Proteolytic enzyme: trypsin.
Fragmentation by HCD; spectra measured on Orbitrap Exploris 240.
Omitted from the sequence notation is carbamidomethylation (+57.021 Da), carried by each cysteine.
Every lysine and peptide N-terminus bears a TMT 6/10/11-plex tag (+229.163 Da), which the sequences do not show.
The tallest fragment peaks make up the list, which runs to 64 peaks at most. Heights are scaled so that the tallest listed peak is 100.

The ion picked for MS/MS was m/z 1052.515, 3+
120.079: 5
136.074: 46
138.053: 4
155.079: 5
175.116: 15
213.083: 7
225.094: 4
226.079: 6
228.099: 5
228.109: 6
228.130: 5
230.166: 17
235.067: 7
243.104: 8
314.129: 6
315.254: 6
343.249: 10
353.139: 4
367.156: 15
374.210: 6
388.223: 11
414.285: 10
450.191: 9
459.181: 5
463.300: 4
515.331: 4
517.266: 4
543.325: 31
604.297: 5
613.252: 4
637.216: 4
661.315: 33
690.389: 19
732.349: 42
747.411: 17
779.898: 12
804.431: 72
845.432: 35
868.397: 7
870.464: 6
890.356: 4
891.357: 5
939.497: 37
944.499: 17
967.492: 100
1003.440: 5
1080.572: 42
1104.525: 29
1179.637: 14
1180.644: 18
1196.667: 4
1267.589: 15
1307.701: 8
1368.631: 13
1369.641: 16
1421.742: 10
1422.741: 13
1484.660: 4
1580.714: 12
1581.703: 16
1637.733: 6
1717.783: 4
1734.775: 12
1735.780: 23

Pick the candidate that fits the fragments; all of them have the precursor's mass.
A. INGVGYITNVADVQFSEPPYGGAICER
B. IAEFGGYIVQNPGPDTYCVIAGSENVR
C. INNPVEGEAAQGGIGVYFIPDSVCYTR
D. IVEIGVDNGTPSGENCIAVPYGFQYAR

Answer B: IAEFGGYIVQNPGPDTYCVIAGSENVR. Matching b and y ions: 2 for A, 23 for B, 3 for C and 2 for D.

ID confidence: very strong
Matched peaks:
- 120.079: imm. F
- 136.074: imm. Y
- 155.079: int(PG)
- 175.116: y(1)
- 213.083: int(PD)
- 228.130: int(VQ)
- 230.166: intact tag
- 243.104: int(QN)
- 314.129: int(PDT)
- 315.254: a(1)
- 343.249: b(1)
- 367.156: int(PGPD)
- 388.223: y(3)
- 414.285: b(2)
- 515.331: a(3)
- 517.266: y(4)
- 543.325: b(3)
- 604.297: y(5)
- 637.216: int(PDTYC)
- 661.315: y(6)
- 690.389: b(4)
- 732.349: y(7)
- 747.411: b(5)
- 804.431: b(6)
- 845.432: y(8)
- 939.497: a(7)
- 944.499: y(9)
- 967.492: b(7)
- 1080.572: b(8)
- 1104.525: y(10)
- 1179.637: b(9)
- 1180.644: b(9) M+1
- 1267.589: y(11)
- 1307.701: b(10)
- 1368.631: y(12)
- 1369.641: y(12) M+1
- 1421.742: b(11)
- 1422.741: b(11) M+1
- 1580.714: y(14)
- 1637.733: y(15)
- 1734.775: y(16)
- 1735.780: y(16) M+1